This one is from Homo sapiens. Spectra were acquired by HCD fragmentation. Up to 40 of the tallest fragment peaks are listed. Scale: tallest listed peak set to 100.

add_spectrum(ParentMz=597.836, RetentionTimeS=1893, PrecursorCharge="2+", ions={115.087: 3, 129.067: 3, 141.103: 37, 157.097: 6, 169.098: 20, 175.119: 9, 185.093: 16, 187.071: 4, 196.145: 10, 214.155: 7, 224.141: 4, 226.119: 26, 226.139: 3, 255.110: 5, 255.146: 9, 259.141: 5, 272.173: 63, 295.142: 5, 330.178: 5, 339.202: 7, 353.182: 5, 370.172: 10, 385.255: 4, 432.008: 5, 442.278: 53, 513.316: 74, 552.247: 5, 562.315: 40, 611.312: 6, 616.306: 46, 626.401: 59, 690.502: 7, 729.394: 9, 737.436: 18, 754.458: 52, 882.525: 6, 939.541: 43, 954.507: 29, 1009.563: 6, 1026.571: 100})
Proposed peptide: APSGQQLAGLPR 0.99
Modified residues: none | Calculated monoisotopic mass: 1193.6517 Da | Matched intensity: 77% | Species: Homo sapiens | Order not fixed by the main ion series: none
Fragment ions: 129.067 internal-AG | 141.103 a2 | 157.097 internal-PS-CO | 169.098 b2 | 175.119 y1 | 185.093 internal-PS | 255.146 y2-NH3 | 272.173 y2 | 295.142 b4-H2O | 339.202 internal-AGLP | 370.172 internal-PSGQ | 385.255 y3 | 442.278 y4 | 513.316 y5 | 552.247 b6-NH3 | 562.315 y11(2+) | 626.401 y6 | 737.436 y7-NH3 | 754.458 y7 | 882.525 y8 | 939.541 y9 | 1026.571 y10